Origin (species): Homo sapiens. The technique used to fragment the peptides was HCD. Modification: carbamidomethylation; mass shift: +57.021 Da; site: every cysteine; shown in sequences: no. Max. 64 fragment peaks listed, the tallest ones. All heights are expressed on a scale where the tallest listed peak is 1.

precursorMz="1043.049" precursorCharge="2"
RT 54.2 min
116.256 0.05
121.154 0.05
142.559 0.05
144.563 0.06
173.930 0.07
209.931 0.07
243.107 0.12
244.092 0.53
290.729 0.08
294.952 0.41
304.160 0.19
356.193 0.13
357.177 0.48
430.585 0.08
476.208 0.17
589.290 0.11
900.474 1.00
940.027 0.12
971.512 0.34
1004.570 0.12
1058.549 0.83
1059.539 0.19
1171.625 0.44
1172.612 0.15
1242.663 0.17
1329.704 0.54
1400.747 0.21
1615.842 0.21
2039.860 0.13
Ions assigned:
| m/z | ion |
|---|---|
| 304.160 | y2 |
| 476.208 | y4 |
| 589.290 | y5 |
| 900.474 | y8 |
| 971.512 | y9 |
| 1058.549 | y10 |
| 1171.625 | y11 |
| 1242.663 | y12 |
| 1329.704 | y13 |
| 1400.747 | y14 |
| 1615.842 | y16 |
| 244.092 | b2 |
| 357.177 | b3 |
Assignment: N(deam)QLINTASALSAPTLLGDER (0.50); NQ(deam)LINTASALSAPTLLGDER (0.45)
Protein match: Nucleoporin p54 (NUP54, Q7Z3B4); Species: Homo sapiens